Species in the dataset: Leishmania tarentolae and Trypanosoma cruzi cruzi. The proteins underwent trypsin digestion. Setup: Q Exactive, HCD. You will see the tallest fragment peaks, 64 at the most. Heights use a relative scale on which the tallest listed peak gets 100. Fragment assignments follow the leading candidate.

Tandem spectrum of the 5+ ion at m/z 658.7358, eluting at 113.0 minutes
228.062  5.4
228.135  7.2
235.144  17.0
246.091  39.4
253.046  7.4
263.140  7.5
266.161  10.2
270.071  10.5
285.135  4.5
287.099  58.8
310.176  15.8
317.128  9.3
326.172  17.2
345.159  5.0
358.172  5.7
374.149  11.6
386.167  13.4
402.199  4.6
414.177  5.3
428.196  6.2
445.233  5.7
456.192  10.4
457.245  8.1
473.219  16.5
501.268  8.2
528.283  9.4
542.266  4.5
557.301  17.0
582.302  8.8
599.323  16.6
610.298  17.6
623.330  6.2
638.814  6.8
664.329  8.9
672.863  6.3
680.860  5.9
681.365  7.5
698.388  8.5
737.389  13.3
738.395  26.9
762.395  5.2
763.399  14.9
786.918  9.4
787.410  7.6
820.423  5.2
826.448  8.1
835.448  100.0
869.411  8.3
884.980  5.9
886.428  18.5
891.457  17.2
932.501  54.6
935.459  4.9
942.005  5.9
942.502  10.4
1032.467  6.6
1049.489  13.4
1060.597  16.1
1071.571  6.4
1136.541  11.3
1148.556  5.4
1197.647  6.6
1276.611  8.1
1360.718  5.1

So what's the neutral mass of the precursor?
3288.643 Da = 5 × (m/z − 1.00728).

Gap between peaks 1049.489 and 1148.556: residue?
Delta = 99.067; match: valine (V) (residue mass 99.068).

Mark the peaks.
310.176 → y2 +YK
457.245 → y3 +F
528.283 → y4 +A
599.323 → y5 +A
698.388 → y6 +V
835.448 → y7 +H
932.501 → y8 +P
1060.597 → y9 +K
1197.647 → y10 +H
672.863 → y11++ +F
737.389 → y12++ +E
786.918 → y13++ +V
557.301 → y14+++ +P
884.980 → y15++ +V
942.005 → y16++ +N
287.099 → b3 +NGD
386.167 → b4 +V
886.428 → b9
1049.489 → b10 +Y
1148.556 → b11 +V
1276.611 → b13 +GA
638.814 → b13++
681.365 → y6-NH3
826.448 → y14-H2O++
270.071 → b3-NH3
869.411 → b9-NH3
1032.467 → b10-NH3
358.172 → a4
228.135 → internal VGA
235.144 → internal VY-CO
246.091 → internal MN
263.140 → internal VY
266.161 → internal HK
285.135 → internal FH
317.128 → internal AMN
326.172 → internal PVE
345.159 → internal MNV
374.149 → internal GAMN
402.199 → internal GTDK
414.177 → internal EFH
610.298 → internal PVEFH
623.330 → internal PHVAAF
738.395 → internal PVEFHK
942.502 → y16++ isotope

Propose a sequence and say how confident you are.
1) NGDVGTDKVYVGAMNVPVEFHKPHVAAFYK	99%

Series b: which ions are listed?
b3, b4, b9, b10, b11 and b13.